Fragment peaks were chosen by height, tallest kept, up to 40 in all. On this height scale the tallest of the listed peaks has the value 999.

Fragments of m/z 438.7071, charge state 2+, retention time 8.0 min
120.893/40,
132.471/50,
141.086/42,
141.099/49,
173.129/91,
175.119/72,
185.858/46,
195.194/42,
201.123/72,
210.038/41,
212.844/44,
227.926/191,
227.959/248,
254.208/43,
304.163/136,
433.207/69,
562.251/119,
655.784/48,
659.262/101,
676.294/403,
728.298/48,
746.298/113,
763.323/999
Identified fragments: 175.119 is y1, 304.163 is y2, 433.207 is y3, 562.251 is y4, 676.294 is y5, 763.323 is y6, 201.123 is b2, 659.262 is y5-NH3, 746.298 is y6-NH3, 173.129 is a2
Candidate peptides:
#1 ISNEEER [high, 99%]
Molecular formula: C34H57N11O16 | Monoisotopic mass: 875.3985 Da | Error: +1.3 ppm | Explained intensity: 70% | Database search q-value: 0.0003 | Residues whose order the peaks leave open: none

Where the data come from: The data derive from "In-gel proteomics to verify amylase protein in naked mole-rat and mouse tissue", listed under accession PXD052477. Organisms in this study: Mus musculus and Heterocephalus glaber. Proteins were cut into peptides with trypsin. Recorded with HCD fragmentation (instrument: Orbitrap Exploris 480).